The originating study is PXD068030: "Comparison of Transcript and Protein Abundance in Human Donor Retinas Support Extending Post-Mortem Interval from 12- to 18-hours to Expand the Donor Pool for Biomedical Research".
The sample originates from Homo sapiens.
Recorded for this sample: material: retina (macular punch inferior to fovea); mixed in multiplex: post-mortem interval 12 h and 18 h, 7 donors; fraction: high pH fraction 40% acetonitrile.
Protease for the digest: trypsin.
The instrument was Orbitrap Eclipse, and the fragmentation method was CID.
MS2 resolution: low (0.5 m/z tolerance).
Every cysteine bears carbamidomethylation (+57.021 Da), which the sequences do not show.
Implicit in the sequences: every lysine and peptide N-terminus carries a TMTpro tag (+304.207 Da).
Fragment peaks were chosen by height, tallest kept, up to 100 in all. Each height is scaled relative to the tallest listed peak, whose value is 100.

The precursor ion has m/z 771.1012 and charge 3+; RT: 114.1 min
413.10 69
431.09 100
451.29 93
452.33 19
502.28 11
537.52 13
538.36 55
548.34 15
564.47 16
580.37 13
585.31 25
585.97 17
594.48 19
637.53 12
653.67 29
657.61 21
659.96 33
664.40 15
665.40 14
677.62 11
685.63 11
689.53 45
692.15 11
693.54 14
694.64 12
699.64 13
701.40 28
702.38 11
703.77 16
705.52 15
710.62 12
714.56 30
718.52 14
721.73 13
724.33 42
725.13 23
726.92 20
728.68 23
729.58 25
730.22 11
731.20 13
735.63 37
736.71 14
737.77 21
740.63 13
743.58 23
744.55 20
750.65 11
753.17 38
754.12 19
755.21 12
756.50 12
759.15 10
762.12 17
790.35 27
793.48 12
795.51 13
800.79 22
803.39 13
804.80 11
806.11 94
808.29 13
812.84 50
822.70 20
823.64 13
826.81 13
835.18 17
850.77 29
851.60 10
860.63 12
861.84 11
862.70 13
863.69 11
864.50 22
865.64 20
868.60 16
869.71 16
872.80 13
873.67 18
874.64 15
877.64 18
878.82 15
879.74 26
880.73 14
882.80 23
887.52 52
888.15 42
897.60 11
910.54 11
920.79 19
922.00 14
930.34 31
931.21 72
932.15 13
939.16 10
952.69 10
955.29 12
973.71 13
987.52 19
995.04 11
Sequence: NLQSLITLMEYYSK (probable, 90%)
Modified residues: only the fixed ones; Mass error: +1.2 ppm; Cleavages seen: 8 of 13; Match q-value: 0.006; Protein match: Protein virilizer homolog (VIRMA, Q69YN4); Position in protein: 821-834; Species: Homo sapiens
Assignments: 451.29 is y1; 538.36 is y2; 701.40 is y3; 864.50 is y4; 860.63 is b5; 973.71 is b6; 594.48 is b8++; 659.96 is b9++; 724.33 is b10++; 806.11 is b11++; 887.52 is b12++; 931.21 is b13++; 452.33 is y1 M+1; 702.38 is y3 M+1